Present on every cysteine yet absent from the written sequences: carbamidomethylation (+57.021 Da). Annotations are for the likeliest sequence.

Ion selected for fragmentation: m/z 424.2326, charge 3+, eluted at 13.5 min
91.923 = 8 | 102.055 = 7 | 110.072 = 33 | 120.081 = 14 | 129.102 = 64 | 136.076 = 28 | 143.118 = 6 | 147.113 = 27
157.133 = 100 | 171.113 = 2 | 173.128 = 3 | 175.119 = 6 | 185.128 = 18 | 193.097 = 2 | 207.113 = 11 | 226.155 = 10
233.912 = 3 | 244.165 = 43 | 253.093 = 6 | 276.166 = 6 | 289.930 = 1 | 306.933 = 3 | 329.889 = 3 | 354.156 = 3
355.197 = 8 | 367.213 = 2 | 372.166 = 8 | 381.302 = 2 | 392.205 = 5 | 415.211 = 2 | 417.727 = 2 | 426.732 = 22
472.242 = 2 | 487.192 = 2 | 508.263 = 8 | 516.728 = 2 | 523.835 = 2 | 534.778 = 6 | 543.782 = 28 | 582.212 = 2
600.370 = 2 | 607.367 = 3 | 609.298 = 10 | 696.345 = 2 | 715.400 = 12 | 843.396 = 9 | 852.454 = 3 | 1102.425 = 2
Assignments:
147.113  y1
244.165  y2
600.370  y5
715.400  y6
852.454  y7
426.732  y7^2
508.263  y8^2
543.782  y9^2
185.128  b2
129.102  y1-H2O
226.155  y2-H2O
355.197  y3-H2O
417.727  y7-H2O^2
534.778  y9-H2O^2
157.133  a2
253.093  HD internal
372.166  AYH internal
472.242  DKVE internal
487.192  AYHD internal
102.055  imm(E)
110.072  imm(H)
136.076  imm(Y)
Leading candidate: AIAYHDKVEPK, confident, 99%
Modified residues: none
Monoisotopic mass: 1269.6717 Da
Precursor error: +3.3 ppm
Share of listed intensity explained: 79%
Backbone bonds with an ion: 7 of 10
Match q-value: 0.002
Neutral mass: 1269.676 Da
Residues whose order the peaks leave open: A1-I2, K7-E9

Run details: Peptides were produced with trypsin as the protease. Acquisition was done on Q Exactive HF.